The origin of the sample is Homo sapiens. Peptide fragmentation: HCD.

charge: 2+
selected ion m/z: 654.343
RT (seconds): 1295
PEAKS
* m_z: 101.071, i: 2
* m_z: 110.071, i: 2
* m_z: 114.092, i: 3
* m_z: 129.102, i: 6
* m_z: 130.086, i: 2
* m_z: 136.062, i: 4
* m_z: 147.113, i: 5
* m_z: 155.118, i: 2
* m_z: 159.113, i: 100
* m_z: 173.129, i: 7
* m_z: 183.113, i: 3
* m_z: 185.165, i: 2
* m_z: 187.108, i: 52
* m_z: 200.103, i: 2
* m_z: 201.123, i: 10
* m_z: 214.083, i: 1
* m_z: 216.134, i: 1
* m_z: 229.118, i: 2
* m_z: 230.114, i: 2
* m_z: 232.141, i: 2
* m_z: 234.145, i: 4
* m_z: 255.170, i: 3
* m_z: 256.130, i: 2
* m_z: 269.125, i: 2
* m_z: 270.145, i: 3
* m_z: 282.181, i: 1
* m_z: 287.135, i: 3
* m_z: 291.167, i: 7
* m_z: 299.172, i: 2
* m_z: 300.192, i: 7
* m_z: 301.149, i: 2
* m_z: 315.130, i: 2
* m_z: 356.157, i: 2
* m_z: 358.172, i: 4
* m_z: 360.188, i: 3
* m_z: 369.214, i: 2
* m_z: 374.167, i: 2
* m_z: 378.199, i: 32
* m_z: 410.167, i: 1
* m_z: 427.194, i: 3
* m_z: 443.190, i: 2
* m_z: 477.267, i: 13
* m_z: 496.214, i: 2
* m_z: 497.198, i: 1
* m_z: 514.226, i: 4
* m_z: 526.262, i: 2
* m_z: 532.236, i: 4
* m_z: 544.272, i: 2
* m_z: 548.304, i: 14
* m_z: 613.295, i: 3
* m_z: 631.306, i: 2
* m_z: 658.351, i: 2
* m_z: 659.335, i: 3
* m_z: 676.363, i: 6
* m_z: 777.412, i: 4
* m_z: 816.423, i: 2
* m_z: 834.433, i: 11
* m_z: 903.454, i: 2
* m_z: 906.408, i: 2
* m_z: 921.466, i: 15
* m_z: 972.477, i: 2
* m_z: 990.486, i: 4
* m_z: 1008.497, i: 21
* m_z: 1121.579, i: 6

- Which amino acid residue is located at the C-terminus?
  Lysine, written K.

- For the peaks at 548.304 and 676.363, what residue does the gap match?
  Observed 128.059, residue mass 128.059, matched to glutamine (Q).

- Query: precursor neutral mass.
  It is 1306.671 Da, since (m/z − 1.00728) × 2 gives that value.

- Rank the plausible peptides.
  1) SVLSSGTQAVSGSK	0.99

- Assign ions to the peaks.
  159.11 = a2, 187.11 = b2, 378.20 = y4, 1008.50 = y11, 921.47 = y10, 548.30 = y6, 477.27 = y5, 834.43 = y9, 201.12 = int LS, 300.19 = b3, 173.13 = int LS-CO, 291.17 = y3, 1121.58 = y12, 129.10 = y1-H2O, 676.36 = y7, 147.11 = y1, 777.41 = y8, 990.49 = y11-H2O, 234.15 = y2, 358.17 = int GTQA, 659.34 = y7-NH3, 360.19 = y4-H2O, 287.14 = int GTQ, 183.11 = int LS-H2O, 903.45 = y10-H2O, 230.11 = int TQ, 130.09 = y1-NH3, 269.13 = int GTQ-H2O, 101.07 = immonium Q, 658.35 = y7-H2O, 200.10 = int QA, 816.42 = y9-H2O, 369.21 = b4-H2O, 301.15 = int TQA, 299.17 = int QAV, 374.17 = int SGTQ, 282.18 = b3-H2O, 216.13 = y2-H2O